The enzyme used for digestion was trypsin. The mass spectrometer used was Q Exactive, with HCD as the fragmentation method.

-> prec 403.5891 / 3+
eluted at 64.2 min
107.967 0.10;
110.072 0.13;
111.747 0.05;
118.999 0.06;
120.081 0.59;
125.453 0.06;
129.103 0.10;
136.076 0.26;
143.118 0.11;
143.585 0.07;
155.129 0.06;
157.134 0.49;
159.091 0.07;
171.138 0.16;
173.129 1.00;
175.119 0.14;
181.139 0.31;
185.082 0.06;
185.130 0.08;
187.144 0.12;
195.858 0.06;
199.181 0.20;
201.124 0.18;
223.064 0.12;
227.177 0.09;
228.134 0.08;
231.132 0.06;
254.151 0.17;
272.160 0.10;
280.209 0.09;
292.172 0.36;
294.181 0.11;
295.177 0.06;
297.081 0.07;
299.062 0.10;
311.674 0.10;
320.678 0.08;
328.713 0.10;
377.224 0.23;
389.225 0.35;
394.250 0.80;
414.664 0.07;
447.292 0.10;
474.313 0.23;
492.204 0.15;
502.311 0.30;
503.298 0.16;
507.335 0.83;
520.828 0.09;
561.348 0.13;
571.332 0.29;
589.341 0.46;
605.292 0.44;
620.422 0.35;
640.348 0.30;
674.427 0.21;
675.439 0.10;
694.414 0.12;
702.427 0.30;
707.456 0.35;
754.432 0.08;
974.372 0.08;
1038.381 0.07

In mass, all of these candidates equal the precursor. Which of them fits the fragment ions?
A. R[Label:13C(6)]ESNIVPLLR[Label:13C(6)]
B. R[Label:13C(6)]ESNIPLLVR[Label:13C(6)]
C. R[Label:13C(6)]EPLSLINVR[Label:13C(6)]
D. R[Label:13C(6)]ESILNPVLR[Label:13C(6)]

C, i.e. R[Label:13C(6)]EPLSLINVR[Label:13C(6)].

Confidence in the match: near certain
Annotated peaks:
181.139 y1
280.209 y2
292.172 b2
295.177 b5++
377.224 y3-NH3
389.225 b3
394.250 y3
474.313 a4
502.311 b4
507.335 y4
561.348 a5
571.332 b5-H2O
589.341 b5
620.422 y5
674.427 a6
702.427 b6
707.456 y6